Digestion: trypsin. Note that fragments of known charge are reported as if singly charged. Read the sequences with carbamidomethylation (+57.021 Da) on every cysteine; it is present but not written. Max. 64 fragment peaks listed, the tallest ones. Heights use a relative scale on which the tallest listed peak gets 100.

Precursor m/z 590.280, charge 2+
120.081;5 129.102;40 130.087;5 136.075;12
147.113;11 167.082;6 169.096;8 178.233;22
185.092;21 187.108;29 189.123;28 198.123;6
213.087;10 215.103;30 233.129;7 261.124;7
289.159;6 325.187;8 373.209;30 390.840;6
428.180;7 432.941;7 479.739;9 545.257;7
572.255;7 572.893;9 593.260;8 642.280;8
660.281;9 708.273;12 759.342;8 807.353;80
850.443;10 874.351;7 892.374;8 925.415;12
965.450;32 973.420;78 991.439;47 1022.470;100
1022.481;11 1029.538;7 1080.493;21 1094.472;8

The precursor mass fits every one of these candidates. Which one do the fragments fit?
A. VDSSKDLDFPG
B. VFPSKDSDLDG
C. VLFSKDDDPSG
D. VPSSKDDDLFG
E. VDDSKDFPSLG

The answer is VDDSKDFPSLG, option E.

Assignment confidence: confident, 99%
Ions assigned: y2 189.123; y4 373.209; y9 965.450; y10 1080.493; b2 215.103; b5 545.257; b6 660.281; b7 807.353; b9 991.439; b9-H2O 973.420; a2 187.108; PS-H2O internal 167.082; PS internal 185.092; imm. F 120.081